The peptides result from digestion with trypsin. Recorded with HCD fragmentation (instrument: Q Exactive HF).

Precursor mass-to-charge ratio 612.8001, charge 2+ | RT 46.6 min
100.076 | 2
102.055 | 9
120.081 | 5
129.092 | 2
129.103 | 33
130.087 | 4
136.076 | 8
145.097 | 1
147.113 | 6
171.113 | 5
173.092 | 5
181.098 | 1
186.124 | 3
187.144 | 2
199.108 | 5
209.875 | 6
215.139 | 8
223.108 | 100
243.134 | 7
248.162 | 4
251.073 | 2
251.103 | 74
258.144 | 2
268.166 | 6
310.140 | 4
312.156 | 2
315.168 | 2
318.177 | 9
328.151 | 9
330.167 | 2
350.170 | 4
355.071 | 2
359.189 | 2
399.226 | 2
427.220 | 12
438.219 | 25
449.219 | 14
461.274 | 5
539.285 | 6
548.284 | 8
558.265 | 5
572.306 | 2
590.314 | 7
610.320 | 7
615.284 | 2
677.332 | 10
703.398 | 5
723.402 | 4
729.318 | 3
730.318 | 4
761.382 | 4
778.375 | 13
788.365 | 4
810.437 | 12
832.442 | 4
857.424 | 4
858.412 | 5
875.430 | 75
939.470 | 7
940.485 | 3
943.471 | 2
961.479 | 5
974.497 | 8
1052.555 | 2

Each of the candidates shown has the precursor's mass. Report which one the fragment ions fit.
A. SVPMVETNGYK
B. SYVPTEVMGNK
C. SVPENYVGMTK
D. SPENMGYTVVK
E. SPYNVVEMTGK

The peptide is SYVPTEVMGNK (B). Counting the matched b and y ions gives 2 for A, 11 for B, 2 for C, 1 for D and 1 for E.

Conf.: confident, 99%
Ions assigned: 223.108 is a2, 875.430 is y8, 251.103 is b2, 129.103 is y1-H2O, 438.219 is y8++, 449.219 is y4, 778.375 is y7, 427.220 is int VPTE, 677.332 is y6, 318.177 is y3, 328.151 is int PTE, 102.055 is immonium E, 548.284 is y5, 974.497 is y9, 136.076 is immonium Y, 147.113 is y1, 171.113 is int PT-CO, 199.108 is int PT, 130.087 is y1-NH3, 350.170 is b3, 857.424 is y8-H2O, 310.140 is int PTE-H2O, 312.156 is int TEV-H2O, 615.284 is int PTEVMG, 330.167 is int TEV, 181.098 is int PT-H2O
Further peaks fit a co-eluting peptide: IKENFELEEIEGKEK, 3+, precursor 612.32. Ions: 461.274 is y4, 590.314 is y5, 703.398 is y6, 761.382 is b6, 832.442 is y7, 961.479 is y8